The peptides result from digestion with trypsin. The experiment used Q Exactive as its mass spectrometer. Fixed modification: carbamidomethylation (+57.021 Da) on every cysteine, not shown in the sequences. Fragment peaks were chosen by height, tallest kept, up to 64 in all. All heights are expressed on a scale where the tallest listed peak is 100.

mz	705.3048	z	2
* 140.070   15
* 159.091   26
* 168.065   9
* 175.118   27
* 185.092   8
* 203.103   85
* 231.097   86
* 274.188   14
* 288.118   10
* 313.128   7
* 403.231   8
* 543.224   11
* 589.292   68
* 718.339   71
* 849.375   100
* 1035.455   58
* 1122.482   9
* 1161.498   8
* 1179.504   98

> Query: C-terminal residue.
Arginine, i.e. R.

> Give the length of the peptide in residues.
Residue count: 12.

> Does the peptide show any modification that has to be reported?
The answer is no.

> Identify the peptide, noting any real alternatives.
TEGSWMEGEEVR (99%)

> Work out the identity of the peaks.
175.12	y1
274.19	y2
403.23	y3
589.29	y5
718.34	y6
849.38	y7
1035.46	y8
1122.48	y9
1179.50	y10
231.10	b2
288.12	b3
1161.50	y10-H2O
543.22	b5-H2O
203.10	a2
159.09	Imm-W